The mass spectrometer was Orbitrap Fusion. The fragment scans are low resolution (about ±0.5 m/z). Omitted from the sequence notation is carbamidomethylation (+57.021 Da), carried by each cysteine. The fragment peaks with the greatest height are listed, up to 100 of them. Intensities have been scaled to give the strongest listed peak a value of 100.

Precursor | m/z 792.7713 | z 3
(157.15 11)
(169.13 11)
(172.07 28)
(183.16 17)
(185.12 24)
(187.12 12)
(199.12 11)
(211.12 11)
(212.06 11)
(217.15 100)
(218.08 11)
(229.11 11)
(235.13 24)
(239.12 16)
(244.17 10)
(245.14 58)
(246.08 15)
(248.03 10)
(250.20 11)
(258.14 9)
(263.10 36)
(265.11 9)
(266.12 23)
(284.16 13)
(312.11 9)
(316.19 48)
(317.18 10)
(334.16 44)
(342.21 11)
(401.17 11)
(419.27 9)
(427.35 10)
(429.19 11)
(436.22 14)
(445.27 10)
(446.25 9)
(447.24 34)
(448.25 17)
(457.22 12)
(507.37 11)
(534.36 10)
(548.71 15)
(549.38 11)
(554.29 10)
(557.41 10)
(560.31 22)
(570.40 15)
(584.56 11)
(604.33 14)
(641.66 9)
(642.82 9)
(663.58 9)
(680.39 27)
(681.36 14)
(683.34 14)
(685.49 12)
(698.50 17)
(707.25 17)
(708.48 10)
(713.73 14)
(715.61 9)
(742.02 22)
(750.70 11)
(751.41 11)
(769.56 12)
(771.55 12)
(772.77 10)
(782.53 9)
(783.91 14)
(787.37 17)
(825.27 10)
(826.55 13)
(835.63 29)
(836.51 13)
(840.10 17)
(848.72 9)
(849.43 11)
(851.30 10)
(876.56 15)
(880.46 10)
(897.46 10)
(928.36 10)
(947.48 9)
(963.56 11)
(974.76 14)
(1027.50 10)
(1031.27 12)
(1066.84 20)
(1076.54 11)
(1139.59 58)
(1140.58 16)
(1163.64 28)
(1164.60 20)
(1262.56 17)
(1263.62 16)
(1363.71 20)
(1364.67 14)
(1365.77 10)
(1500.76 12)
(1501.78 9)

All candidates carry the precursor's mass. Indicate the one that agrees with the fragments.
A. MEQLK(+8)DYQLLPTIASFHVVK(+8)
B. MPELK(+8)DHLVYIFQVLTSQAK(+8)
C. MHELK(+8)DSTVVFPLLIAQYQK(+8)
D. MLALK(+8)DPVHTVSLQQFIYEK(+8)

D (MLALK(+8)DPVHTVSLQQFIYEK(+8)). Matched b and y ions per candidate: 3 for A, 2 for B, 5 for C and 24 for D.

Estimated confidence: 0.99
Ions assigned: y2+ at 284.16; y3+ at 447.24; y4+ at 560.31; y7+ at 963.56; y8+ at 1076.54; y9+ at 1163.64; y11+ at 1363.71; y12+ at 1500.76; y14++ at 849.43; y16++ at 974.76; y17++ at 1031.27; y18++ at 1066.84; b2+ at 245.14; b3+ at 316.19; b6+ at 680.39; b8+ at 876.56; b9++ at 507.37; b14++ at 771.55; b15++ at 835.63; y2-H2O+ at 266.12; a2+ at 217.15; b4+ or y3-H2O+ at 429.19; b13-H2O++ or b18+++ at 698.50; y5+ or b13++ at 707.25; b6+ isotope at 681.36; y9+ isotope at 1164.60; y11+ isotope at 1364.67; y12+ isotope at 1501.78